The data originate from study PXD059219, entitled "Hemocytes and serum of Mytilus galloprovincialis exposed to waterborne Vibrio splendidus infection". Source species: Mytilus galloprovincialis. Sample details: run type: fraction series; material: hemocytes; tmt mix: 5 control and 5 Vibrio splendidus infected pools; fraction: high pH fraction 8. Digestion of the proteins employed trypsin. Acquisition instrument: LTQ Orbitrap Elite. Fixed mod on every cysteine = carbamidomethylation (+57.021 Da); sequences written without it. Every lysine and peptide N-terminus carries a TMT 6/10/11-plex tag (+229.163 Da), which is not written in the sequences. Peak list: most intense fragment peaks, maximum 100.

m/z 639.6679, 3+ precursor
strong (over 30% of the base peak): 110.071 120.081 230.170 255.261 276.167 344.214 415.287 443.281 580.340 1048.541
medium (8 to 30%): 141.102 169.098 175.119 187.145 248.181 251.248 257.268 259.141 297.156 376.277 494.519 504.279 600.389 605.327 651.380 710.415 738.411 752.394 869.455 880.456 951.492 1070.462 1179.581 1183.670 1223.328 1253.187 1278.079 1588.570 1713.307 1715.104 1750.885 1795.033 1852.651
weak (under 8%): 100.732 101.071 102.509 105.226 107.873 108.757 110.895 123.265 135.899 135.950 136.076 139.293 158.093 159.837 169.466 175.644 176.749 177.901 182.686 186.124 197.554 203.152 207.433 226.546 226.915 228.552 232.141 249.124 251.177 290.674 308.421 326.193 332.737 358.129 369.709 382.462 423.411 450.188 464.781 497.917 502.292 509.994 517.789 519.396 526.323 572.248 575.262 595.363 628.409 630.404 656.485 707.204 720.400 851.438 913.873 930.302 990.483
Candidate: NVHASMPAQFTIDTR (0.99)
Formula: C80[13C]4H134N23[15N]O25S
Calculated mass: 1915.9777 Da
Organism: Mytilus galloprovincialis
Assignments:
101.07: immonium Q
110.07: immonium H
120.08: immonium F
141.10: internal PA-CO
158.09: y1-NH3
169.10: internal PA
175.12: y1
230.17: intact tag
249.12: internal FT
259.14: y2-NH3
276.17: y2
290.67: b3++
297.16: internal PAQ
326.19: b4++
344.21: b1
369.71: b5++
415.29: a2
443.28: b2
504.28: y4
580.34: b3
605.33: y5
651.38: b4
710.42: a5
720.40: b5-H2O
738.41: b5
752.39: y6
851.44: b6-H2O
869.46: b6
880.46: y7
951.49: y8
1048.54: y9
1179.58: y10